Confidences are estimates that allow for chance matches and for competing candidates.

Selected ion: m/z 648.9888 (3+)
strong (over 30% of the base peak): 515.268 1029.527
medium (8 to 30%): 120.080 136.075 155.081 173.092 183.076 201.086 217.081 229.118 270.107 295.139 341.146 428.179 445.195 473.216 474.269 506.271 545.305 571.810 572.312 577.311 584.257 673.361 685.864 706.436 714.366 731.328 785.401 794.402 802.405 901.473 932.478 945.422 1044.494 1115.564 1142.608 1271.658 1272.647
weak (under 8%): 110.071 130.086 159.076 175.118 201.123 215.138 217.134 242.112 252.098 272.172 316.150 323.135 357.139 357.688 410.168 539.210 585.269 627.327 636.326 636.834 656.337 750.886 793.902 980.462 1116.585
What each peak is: y1 +R = 175.118 | y2 +P = 272.172 | y4 +SF = 506.271 | y5 +A = 577.311 | y6 +H = 714.366 | y6++ = 357.688 | y7 +A = 785.401 | y8 +F = 932.478 | y9 +P = 1029.527 | y9++ = 515.268 | y10 +L = 1142.608 | y10++ = 571.810 | y11 +E = 1271.658 | y11++ = 636.326 | y12++ +V = 685.864 | y14++ +SE = 793.902 | b2 +EA = 201.086 | y11-H2O++ = 627.327 | b2-H2O = 183.076 | b3-H2O = 270.107 | b4-H2O = 341.146 | b5-H2O = 428.179 | a2 = 173.092 | internal AS = 159.076 | internal EV-CO = 201.123 | internal SE = 217.081 | internal EV = 229.118 | internal SEV = 316.150 | internal SEVE = 445.195 | immonium H = 110.071 | immonium F = 120.080 | y10++ isotope = 572.312 | y14++ isotope = 794.402
ID: EASASEVELPFAHASFPR
Confidence in the match: high
PTMs: none
Molecular formula: C87H129N23O28
Mass error: +3.5 ppm
Matched intensity: 63%
Cleavages seen: 13 of 17
Source protein: DEAD/DEAH box helicase domain-containing protein (TGME49_294350, A0A125YTI6)
Observed mass: 1943.945 Da
Order not shown by the fragments: E1-A2, S3-A4, S5-E6, S15-F16

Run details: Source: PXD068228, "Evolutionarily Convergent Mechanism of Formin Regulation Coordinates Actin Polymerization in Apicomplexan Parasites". Species: Toxoplasma gondii ME49. Recorded for this sample: strain: ME49; extract: in-gel tryptic digest. Digested with trypsin. MS used: Orbitrap Eclipse.